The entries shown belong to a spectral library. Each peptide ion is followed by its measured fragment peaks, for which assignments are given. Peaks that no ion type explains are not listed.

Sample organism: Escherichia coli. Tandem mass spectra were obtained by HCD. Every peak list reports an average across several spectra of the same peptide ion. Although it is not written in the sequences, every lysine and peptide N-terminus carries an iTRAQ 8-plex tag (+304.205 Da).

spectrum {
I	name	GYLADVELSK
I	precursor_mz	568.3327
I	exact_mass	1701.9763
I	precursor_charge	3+
#m/e	Rel. Int.	assignment
102.06	258	immonium E
136.08	229	immonium Y
183.11	137	internal-LS-H2O
187.07	88	internal-AD
187.11	183	internal-DV-CO
201.12	81	internal-LS
215.10	70	internal-DV
229.12	105	internal-VE
300.16	87	internal-LAD
305.21	185	tag ion
362.23	248	b1
451.32	585	y1
497.30	175	a2
525.30	648	b2
538.35	764	y2
638.38	390	b3
651.43	255	y3
709.42	167	b4
780.48	127	y4
824.44	999	b5
923.51	157	b6
1052.55	222	b7
}
Estimated confidence: 99%

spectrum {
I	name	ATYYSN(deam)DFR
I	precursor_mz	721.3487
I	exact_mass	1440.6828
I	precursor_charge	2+
#m/e	Rel. Int.	assignment
136.08	140	immonium Y
158.09	83	y1-NH3
175.12	260	y1
305.16	90	y2-NH3
305.21	81	tag ion
322.19	999	y2
376.25	240	b1
437.22	235	y3
459.29	45	b2-H2O
477.30	62	b2
552.24	38	y4
640.37	51	b3
1066.46	66	y8
}
Estimated confidence: 99%

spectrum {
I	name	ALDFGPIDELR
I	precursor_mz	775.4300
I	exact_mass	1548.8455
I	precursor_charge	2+
#m/e	Rel. Int.	assignment
158.09	145	y1-NH3
175.12	674	y1
288.20	631	y2
305.21	263	tag ion
376.25	999	b1
417.25	627	y3
489.33	230	b2
604.36	566	b3
742.41	112	y6
751.43	121	b4
799.43	226	y7
808.45	193	b5
946.50	803	y8
1061.53	268	y9
1133.62	113	b8
1174.62	356	y10
}
Estimated confidence: 99%